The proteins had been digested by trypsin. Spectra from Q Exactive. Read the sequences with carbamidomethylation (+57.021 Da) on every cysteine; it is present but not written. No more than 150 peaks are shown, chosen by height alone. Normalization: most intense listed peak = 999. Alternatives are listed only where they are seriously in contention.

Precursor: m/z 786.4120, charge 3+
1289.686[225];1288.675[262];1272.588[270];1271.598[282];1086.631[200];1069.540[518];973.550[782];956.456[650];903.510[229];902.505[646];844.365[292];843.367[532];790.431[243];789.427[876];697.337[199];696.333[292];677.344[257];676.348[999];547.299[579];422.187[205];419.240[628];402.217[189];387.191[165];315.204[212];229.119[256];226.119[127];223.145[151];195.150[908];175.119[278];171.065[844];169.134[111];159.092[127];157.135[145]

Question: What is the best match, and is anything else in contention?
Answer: HGETGTIM(+15.99)LISDLALLEQPFR, probability 0.99

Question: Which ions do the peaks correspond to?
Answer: 676.348 is y5, 789.427 is y6, 973.550 is y8, 956.456 is b9, 902.505 is y7, 419.240 is y3, 547.299 is y4, 843.367 is b8, 1069.540 is b10, 844.365 is b8 13C, 696.333 is b7, 1271.598 is b12, 175.119 is y1, 1288.675 is y11, 229.119 is internal DL, 790.431 is y6 13C, 903.510 is y7 13C, 1289.686 is y11 13C, 422.187 is b8 2+, 1086.631 is y9, 697.337 is b7 13C, 402.217 is y3-NH3, 226.119 is internal QP

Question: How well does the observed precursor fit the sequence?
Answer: The calculated m/z is 786.4105, so the error is +1.9 ppm.